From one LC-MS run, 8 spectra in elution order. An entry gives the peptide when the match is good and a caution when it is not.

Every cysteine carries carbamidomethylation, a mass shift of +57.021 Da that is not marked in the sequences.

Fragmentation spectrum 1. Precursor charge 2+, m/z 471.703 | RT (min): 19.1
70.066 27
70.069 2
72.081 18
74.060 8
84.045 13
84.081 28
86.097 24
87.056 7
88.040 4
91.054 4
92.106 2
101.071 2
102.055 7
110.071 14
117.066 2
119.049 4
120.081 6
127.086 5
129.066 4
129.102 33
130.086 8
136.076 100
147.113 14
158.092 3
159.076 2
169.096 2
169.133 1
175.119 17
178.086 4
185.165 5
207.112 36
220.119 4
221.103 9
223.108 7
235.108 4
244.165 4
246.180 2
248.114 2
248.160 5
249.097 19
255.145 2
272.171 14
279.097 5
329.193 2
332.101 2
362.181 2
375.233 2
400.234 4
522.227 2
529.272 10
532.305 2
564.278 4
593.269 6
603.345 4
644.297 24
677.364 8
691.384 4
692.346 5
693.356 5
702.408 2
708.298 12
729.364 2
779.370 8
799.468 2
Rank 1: AYDAEM[+15.9949]AR
Confidence: 98%
Molecular formula: C38H59N11O15S
Theoretical neutral mass: 941.3913 Da
Share of listed intensity explained: 40%
What each peak is:
70.066 27 ?
70.069 2 ?
72.081 18 ?
74.060 8 ?
84.045 13 immonium E-18
84.081 28 ?
86.097 24 ?
87.056 7 ?
88.040 4 immonium D
91.054 4 ?
92.106 2 ?
101.071 2 ?
102.055 7 immonium E
110.071 14 ?
117.066 2 ?
119.049 4 ?
120.081 6 ?
127.086 5 ?
129.066 4 ?
129.102 33 ?
130.086 8 ?
136.076 100 immonium Y
147.113 14 ?
158.092 3 y1-17
159.076 2 ?
169.096 2 ?
169.133 1 ?
175.119 17 y1
178.086 4 ?
185.165 5 ?
207.112 36 a2
220.119 4 ?
221.103 9 ?
223.108 7 ?
235.108 4 b2
244.165 4 ?
246.180 2 ?
248.114 2 ?
248.160 5 ?
249.097 19 ?
255.145 2 ?
272.171 14 ?
279.097 5 ?
329.193 2 y3-64
332.101 2 ?
362.181 2 ?
375.233 2 ?
400.234 4 ?
522.227 2 ?
529.272 10 y5-64
532.305 2 ?
564.278 4 ?
593.269 6 y5
603.345 4 ?
644.297 24 y6-64
677.364 8 ?
691.384 4 ?
692.346 5 ?
693.356 5 ?
702.408 2 ?
708.298 12 y6
729.364 2 ?
779.370 8 ?
799.468 2 ?

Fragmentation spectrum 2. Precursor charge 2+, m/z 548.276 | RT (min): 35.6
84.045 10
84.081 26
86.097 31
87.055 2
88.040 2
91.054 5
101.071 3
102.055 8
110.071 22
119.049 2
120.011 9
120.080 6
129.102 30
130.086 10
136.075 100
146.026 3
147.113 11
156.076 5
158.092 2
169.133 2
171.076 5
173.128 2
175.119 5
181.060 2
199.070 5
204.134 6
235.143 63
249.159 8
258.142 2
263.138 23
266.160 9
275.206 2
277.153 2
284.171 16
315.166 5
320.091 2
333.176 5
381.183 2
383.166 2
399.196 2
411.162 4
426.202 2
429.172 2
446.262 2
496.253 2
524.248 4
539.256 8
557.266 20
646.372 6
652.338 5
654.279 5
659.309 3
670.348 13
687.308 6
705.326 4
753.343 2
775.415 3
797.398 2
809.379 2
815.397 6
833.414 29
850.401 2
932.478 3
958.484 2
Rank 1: YVYLGTDHK
Confidence: 99%
Molecular formula: C51H74N12O15
Theoretical neutral mass: 1094.5397 Da
Share of listed intensity explained: 75%
Organism: Mytilus edulis
What each peak is:
84.045 10 ?
84.081 26 immonium K-17
86.097 31 immonium L/I
87.055 2 ?
88.040 2 immonium D
91.054 5 ?
101.071 3 ?
102.055 8 ?
110.071 22 immonium H
119.049 2 ?
120.011 9 ?
120.080 6 ?
129.102 30 y1-18
130.086 10 y1-17
136.075 100 immonium Y
146.026 3 ?
147.113 11 y1
156.076 5 ?
158.092 2 ?
169.133 2 ?
171.076 5 ?
173.128 2 ?
175.119 5 ?
181.060 2 ?
199.070 5 ?
204.134 6 ?
235.143 63 a2
249.159 8 int(YL-28)
258.142 2 ?
263.138 23 b2
266.160 9 y2-18
275.206 2 ?
277.153 2 int(YL)
284.171 16 y2
315.166 5 ?
320.091 2 ?
333.176 5 ?
381.183 2 y3-18
383.166 2 ?
399.196 2 y3
411.162 4 int(GTDH)
426.202 2 b3
429.172 2 ?
446.262 2 ?
496.253 2 ?
524.248 4 ?
539.256 8 y5-18
557.266 20 y5
646.372 6 ?
652.338 5 y6-18
654.279 5 ?
659.309 3 ?
670.348 13 y6
687.308 6 ?
705.326 4 ?
753.343 2 ?
775.415 3 ?
797.398 2 ?
809.379 2 ?
815.397 6 y7-18
833.414 29 y7
850.401 2 ?
932.478 3 y8
958.484 2 ?

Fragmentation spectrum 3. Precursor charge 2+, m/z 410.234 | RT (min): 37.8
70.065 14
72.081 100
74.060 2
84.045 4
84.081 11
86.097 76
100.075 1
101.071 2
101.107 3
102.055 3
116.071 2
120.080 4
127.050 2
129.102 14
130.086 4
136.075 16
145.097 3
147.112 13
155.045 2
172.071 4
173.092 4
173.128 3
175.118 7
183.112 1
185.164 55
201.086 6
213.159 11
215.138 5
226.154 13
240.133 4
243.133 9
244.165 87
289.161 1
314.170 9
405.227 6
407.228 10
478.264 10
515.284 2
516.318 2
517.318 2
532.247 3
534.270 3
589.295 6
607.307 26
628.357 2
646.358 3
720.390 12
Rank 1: VLEAYPK
Confidence: 99%
Molecular formula: C39H62N8O11
Theoretical neutral mass: 818.4538 Da
Share of listed intensity explained: 90%
Organism: Mytilus edulis
What each peak is:
70.065 14 immonium P
72.081 100 immonium V
74.060 2 ?
84.045 4 immonium E-18
84.081 11 immonium K-17
86.097 76 immonium L/I
100.075 1 ?
101.071 2 ?
101.107 3 immonium K
102.055 3 immonium E
116.071 2 ?
120.080 4 ?
127.050 2 ?
129.102 14 y1-18
130.086 4 y1-17
136.075 16 immonium Y
145.097 3 ?
147.112 13 y1
155.045 2 ?
172.071 4 ?
173.092 4 int(EA-28)
173.128 3 ?
175.118 7 ?
183.112 1 ?
185.164 55 a2
201.086 6 int(EA)
213.159 11 b2
215.138 5 int(LE-28)
226.154 13 y2-18
240.133 4 ?
243.133 9 int(LE)
244.165 87 y2
289.161 1 ?
314.170 9 int(LEA)
405.227 6 ?
407.228 10 y3
478.264 10 y4
515.284 2 ?
516.318 2 ?
517.318 2 ?
532.247 3 ?
534.270 3 ?
589.295 6 y5-18
607.307 26 y5
628.357 2 ?
646.358 3 ?
720.390 12 y6

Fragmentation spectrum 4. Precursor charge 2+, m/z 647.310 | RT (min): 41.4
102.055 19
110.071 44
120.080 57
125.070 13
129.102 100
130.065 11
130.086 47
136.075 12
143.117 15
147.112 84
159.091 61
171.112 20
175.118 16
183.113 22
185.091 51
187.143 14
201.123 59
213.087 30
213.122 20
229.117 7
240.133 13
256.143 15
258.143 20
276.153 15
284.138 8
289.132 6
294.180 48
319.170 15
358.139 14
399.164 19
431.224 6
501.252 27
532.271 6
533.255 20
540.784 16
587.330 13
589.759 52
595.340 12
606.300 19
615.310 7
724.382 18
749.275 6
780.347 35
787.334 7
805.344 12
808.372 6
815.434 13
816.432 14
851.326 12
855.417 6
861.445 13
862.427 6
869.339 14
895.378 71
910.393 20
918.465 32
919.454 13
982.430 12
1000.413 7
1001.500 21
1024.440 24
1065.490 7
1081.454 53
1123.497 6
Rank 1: AVVNGGFQSDGSR
Confidence: 80%
What each peak is:
102.055 19 ?
110.071 44 ?
120.080 57 immonium F
125.070 13 ?
129.102 100 ?
130.065 11 ?
130.086 47 ?
136.075 12 ?
143.117 15 a2
147.112 84 ?
159.091 61 ?
171.112 20 b2
175.118 16 y1
183.113 22 ?
185.091 51 ?
187.143 14 ?
201.123 59 ?
213.087 30 ?
213.122 20 ?
229.117 7 ?
240.133 13 ?
256.143 15 ?
258.143 20 ?
276.153 15 ?
284.138 8 ?
289.132 6 ?
294.180 48 ?
319.170 15 y3
358.139 14 ?
399.164 19 ?
431.224 6 ?
501.252 27 ?
532.271 6 ?
533.255 20 ?
540.784 16 ?
587.330 13 ?
589.759 52 ?
595.340 12 ?
606.300 19 ?
615.310 7 ?
724.382 18 ?
749.275 6 ?
780.347 35 ?
787.334 7 ?
805.344 12 ?
808.372 6 ?
815.434 13 ?
816.432 14 ?
851.326 12 ?
855.417 6 ?
861.445 13 ?
862.427 6 ?
869.339 14 ?
895.378 71 ?
910.393 20 y9
918.465 32 ?
919.454 13 ?
982.430 12 ?
1000.413 7 ?
1001.500 21 ?
1024.440 24 y10
1065.490 7 ?
1081.454 53 ?
1123.497 6 y11

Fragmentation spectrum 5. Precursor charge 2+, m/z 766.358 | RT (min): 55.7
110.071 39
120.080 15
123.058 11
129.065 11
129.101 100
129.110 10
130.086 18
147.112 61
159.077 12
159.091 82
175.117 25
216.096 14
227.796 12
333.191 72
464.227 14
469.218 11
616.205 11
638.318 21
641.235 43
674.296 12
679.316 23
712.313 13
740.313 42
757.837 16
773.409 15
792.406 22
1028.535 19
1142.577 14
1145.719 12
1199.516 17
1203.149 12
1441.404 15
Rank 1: GTACNHVISQMWK
Confidence: 99%
Molecular formula: C65H102N20O19S2
Theoretical neutral mass: 1530.7072 Da
Share of listed intensity explained: 76%
Organism: Mytilus edulis
What each peak is:
110.071 39 immonium H
120.080 15 ?
123.058 11 ?
129.065 11 ?
129.101 100 y1-18
129.110 10 ?
130.086 18 y1-17
147.112 61 y1
159.077 12 b2
159.091 82 immonium W
175.117 25 ?
216.096 14 int(SQ)
227.796 12 ?
333.191 72 y2
464.227 14 y3
469.218 11 ?
616.205 11 ?
638.318 21 ?
641.235 43 b6
674.296 12 ?
679.316 23 y5
712.313 13 a7
740.313 42 b7
757.837 16 parent-17^2
773.409 15 ?
792.406 22 y6
1028.535 19 y8
1142.577 14 y9
1145.719 12 ?
1199.516 17 b11
1203.149 12 ?
1441.404 15 ?

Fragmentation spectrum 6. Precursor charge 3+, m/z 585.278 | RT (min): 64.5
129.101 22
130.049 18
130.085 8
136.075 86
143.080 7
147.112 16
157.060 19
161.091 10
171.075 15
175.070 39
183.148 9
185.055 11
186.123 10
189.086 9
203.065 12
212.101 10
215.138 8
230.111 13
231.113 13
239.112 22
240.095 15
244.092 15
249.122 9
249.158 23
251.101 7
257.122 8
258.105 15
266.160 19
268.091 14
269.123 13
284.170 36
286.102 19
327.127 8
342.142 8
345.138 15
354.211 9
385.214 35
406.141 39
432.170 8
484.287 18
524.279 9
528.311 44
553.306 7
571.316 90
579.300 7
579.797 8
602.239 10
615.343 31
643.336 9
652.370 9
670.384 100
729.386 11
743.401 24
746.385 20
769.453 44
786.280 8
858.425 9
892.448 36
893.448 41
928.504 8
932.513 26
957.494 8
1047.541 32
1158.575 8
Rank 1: DSTSSTQDYVVSVTHK
Confidence: 99%
Molecular formula: C73H116N20O30
Theoretical neutral mass: 1752.8166 Da
Share of listed intensity explained: 61%
Organism: Mytilus edulis
What each peak is:
129.101 22 y1-18
130.049 18 ?
130.085 8 y1-17
136.075 86 immonium Y
143.080 7 ?
147.112 16 y1
157.060 19 ?
161.091 10 int(ST-28)
171.075 15 int(ST-18)
175.070 39 a2
183.148 9 ?
185.055 11 b2-18
186.123 10 ?
189.086 9 int(ST)
203.065 12 b2
212.101 10 int(TQ-18)
215.138 8 ?
230.111 13 int(TQ)
231.113 13 ?
239.112 22 int(TH)
240.095 15 ?
244.092 15 int(QD)
249.122 9 ?
249.158 23 ?
251.101 7 ?
257.122 8 ?
258.105 15 ?
266.160 19 y2-18
268.091 14 ?
269.123 13 ?
284.170 36 y2
286.102 19 b3-18
327.127 8 int(TQD-18)
342.142 8 ?
345.138 15 int(TQD)
354.211 9 ?
385.214 35 y3
406.141 39 ?
432.170 8 int(STQD)
484.287 18 y4
524.279 9 y9^2
528.311 44 ?
553.306 7 y5-18
571.316 90 y5
579.300 7 y10-18^2
579.797 8 y10-18^2 13C
602.239 10 ?
615.343 31 ?
643.336 9 ?
652.370 9 y6-18
670.384 100 y6
729.386 11 ?
743.401 24 ?
746.385 20 ?
769.453 44 y7
786.280 8 ?
858.425 9 ?
892.448 36 ?
893.448 41 ?
928.504 8 ?
932.513 26 y8
957.494 8 ?
1047.541 32 y9
1158.575 8 y10-17

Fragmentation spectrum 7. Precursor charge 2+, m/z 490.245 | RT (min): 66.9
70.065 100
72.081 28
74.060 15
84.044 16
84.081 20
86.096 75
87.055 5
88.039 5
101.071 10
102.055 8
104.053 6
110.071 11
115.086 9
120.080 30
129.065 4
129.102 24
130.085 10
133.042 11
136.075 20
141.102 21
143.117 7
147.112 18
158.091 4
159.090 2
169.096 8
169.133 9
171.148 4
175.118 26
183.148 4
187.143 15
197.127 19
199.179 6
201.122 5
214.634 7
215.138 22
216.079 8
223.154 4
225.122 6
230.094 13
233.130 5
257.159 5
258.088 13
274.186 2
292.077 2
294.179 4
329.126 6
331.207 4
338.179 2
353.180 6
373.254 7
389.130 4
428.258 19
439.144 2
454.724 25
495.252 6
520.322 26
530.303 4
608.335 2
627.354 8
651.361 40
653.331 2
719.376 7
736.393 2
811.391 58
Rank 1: APCMFVVR
Confidence: 99%
Molecular formula: C43H70N12O10S2
Theoretical neutral mass: 978.4779 Da
Share of listed intensity explained: 50%
Organism: Mytilus edulis
What each peak is:
70.065 100 immonium P
72.081 28 immonium V
74.060 15 ?
84.044 16 ?
84.081 20 ?
86.096 75 ?
87.055 5 ?
88.039 5 ?
101.071 10 ?
102.055 8 ?
104.053 6 immonium M
110.071 11 ?
115.086 9 ?
120.080 30 immonium F
129.065 4 ?
129.102 24 ?
130.085 10 ?
133.042 11 immonium C(cam)
136.075 20 ?
141.102 21 a2
143.117 7 ?
147.112 18 ?
158.091 4 y1-17
159.090 2 ?
169.096 8 b2
169.133 9 ?
171.148 4 ?
175.118 26 y1
183.148 4 ?
187.143 15 ?
197.127 19 ?
199.179 6 ?
201.122 5 ?
214.634 7 ?
215.138 22 ?
216.079 8 ?
223.154 4 ?
225.122 6 ?
230.094 13 int(PC-28)
233.130 5 ?
257.159 5 y2-17
258.088 13 int(PC)
274.186 2 y2
292.077 2 int(CM)
294.179 4 ?
329.126 6 b3
331.207 4 ?
338.179 2 ?
353.180 6 ?
373.254 7 y3
389.130 4 int(PCM)
428.258 19 ?
439.144 2 int(CMF)
454.724 25 y7^2
495.252 6 ?
520.322 26 y4
530.303 4 ?
608.335 2 ?
627.354 8 ?
651.361 40 y5
653.331 2 ?
719.376 7 ?
736.393 2 ?
811.391 58 y6

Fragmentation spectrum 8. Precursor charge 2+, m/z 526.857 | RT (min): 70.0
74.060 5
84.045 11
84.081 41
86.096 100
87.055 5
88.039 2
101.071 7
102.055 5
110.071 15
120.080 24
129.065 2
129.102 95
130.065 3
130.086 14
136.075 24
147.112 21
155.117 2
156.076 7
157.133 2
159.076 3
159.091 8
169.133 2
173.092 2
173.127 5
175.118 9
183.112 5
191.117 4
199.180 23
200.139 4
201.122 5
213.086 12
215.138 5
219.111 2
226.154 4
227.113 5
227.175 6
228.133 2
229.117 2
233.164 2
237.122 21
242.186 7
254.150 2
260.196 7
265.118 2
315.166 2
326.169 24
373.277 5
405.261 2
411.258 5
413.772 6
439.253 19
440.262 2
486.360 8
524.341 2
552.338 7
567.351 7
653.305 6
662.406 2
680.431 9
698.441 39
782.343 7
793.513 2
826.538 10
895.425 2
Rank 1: LLKPDILIK
Confidence: 99%
Molecular formula: C51H93N11O12
Theoretical neutral mass: 1051.7005 Da
Share of listed intensity explained: 65%
Organism: Mytilus edulis
What each peak is:
74.060 5 ?
84.045 11 ?
84.081 41 immonium K-17
86.096 100 immonium L/I
87.055 5 ?
88.039 2 immonium D
101.071 7 ?
102.055 5 ?
110.071 15 ?
120.080 24 ?
129.065 2 ?
129.102 95 y1-18
130.065 3 ?
130.086 14 y1-17
136.075 24 ?
147.112 21 y1
155.117 2 ?
156.076 7 ?
157.133 2 ?
159.076 3 ?
159.091 8 ?
169.133 2 ?
173.092 2 ?
173.127 5 ?
175.118 9 ?
183.112 5 ?
191.117 4 ?
199.180 23 a2
200.139 4 ?
201.122 5 ?
213.086 12 ?
215.138 5 ?
219.111 2 ?
226.154 4 ?
227.113 5 ?
227.175 6 b2
228.133 2 ?
229.117 2 ?
233.164 2 ?
237.122 21 ?
242.186 7 y2-18
254.150 2 ?
260.196 7 y2
265.118 2 ?
315.166 2 ?
326.169 24 int(PDI)
373.277 5 y3
405.261 2 y7-17^2
411.258 5 ?
413.772 6 y7^2
439.253 19 int(PDIL)
440.262 2 ?
486.360 8 y4
524.341 2 ?
552.338 7 int(PDILI)
567.351 7 b5
653.305 6 ?
662.406 2 ?
680.431 9 b6
698.441 39 y6
782.343 7 ?
793.513 2 b7
826.538 10 y7
895.425 2 ?

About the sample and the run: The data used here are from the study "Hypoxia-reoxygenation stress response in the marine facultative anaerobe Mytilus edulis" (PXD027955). organism=Mytilus edulis. Recorded for this sample: material: digestive gland mitochondria; extract: phosphoprotein enrichment; treatment: normoxic control. The digesting enzyme was trypsin. The instrument used was Q Exactive.